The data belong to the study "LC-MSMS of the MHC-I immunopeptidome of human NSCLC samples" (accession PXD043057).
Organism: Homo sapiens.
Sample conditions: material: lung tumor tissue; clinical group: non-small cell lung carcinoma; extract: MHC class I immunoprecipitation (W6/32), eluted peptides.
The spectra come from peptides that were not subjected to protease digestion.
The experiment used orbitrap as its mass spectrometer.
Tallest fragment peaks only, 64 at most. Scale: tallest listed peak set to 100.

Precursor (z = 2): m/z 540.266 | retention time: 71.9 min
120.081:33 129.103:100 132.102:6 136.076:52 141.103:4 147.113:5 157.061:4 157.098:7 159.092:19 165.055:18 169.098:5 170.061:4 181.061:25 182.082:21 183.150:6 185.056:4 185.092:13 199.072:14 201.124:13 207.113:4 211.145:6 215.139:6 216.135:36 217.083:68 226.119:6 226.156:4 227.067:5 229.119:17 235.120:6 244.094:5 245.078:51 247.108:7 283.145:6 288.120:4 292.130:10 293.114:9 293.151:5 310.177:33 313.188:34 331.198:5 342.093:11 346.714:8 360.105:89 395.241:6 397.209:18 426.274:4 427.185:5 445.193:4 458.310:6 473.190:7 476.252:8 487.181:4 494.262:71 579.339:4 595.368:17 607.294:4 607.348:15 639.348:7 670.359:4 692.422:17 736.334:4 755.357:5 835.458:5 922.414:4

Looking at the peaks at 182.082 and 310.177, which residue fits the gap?
Between the peaks lies a gap of 128.095, matching lysine (K), for which the residue mass is 128.095.

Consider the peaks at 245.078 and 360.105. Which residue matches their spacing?
The gap equals 115.027 and corresponds to aspartate (D), which has a residue mass of 115.027.

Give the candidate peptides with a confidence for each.
#1 DEDLLPSKY, probability 99%

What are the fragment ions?
360.11 is b3+, 494.26 is y4+, 217.08 is a2+, 136.08 is imm Y, 245.08 is b2+, 216.14 is int SK, 313.19 is int PSK, 310.18 is y2+, 182.08 is y1+, 397.21 is y3+, 229.12 is int DL, 607.35 is y5+, 201.12 is int DL-CO, 185.09 is int PS, 342.09 is b3-H2O+, 476.25 is y4-H2O+, 157.10 is int PS-CO, 473.19 is b4+, 183.15 is int LP-CO, 211.15 is int LP, 835.46 is y7+, 227.07 is b2-H2O+, 293.15 is y2-NH3+, 426.27 is int LPSK, 445.19 is a4+

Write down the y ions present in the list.
y1, y2, y3, y4, y5 and y7.

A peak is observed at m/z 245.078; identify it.
That's b2+ at m/z 245.078, in other words the first 2 residues (DE), charge 1+.